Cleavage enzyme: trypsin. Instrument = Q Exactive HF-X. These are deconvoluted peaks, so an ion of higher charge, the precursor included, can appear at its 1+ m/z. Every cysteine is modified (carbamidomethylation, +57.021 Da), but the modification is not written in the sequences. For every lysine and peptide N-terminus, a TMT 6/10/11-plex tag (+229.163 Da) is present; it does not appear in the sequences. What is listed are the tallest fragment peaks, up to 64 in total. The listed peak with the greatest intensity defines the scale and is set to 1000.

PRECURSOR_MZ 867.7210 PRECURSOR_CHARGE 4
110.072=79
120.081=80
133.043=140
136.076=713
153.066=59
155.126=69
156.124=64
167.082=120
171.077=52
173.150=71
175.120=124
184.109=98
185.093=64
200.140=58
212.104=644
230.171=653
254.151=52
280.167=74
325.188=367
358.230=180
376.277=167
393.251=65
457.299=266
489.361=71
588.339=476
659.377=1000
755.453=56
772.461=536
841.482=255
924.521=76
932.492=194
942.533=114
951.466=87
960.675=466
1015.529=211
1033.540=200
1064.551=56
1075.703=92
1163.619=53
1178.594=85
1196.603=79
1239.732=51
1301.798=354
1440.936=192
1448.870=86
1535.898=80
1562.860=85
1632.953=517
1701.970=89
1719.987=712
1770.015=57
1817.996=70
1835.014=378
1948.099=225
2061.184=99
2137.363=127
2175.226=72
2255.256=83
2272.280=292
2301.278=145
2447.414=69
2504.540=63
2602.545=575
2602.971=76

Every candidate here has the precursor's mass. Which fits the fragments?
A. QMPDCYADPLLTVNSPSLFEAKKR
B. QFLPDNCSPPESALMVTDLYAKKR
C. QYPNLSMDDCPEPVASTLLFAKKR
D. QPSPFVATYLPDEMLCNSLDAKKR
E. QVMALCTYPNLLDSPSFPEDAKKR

QVMALCTYPNLLDSPSFPEDAKKR, candidate E.

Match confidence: confident, 99%
Peak labels:
immonium F: 120.081
immonium C(cam): 133.043
immonium Y: 136.076
SP-H2O internal: 167.082
y1: 175.120
PN-CO internal: 184.109
SP internal: 185.093
PN internal: 212.104
tag ion: 230.171
PNL internal: 325.188
b1: 358.230
b2: 457.299
b3: 588.339
b4: 659.377
b5: 772.461
b6: 932.492
y4: 960.675
b7-H2O: 1015.529
b7: 1033.540
y5: 1075.703
b8-H2O: 1178.594
b8: 1196.603
y7: 1301.798
y8: 1448.870
y9: 1535.898
y10: 1632.953
y11-H2O: 1701.970
y11: 1719.987
y12-NH3: 1817.996
y12: 1835.014
y13: 1948.099
y14: 2061.184
y15: 2175.226
y16-NH3: 2255.256
y16: 2272.280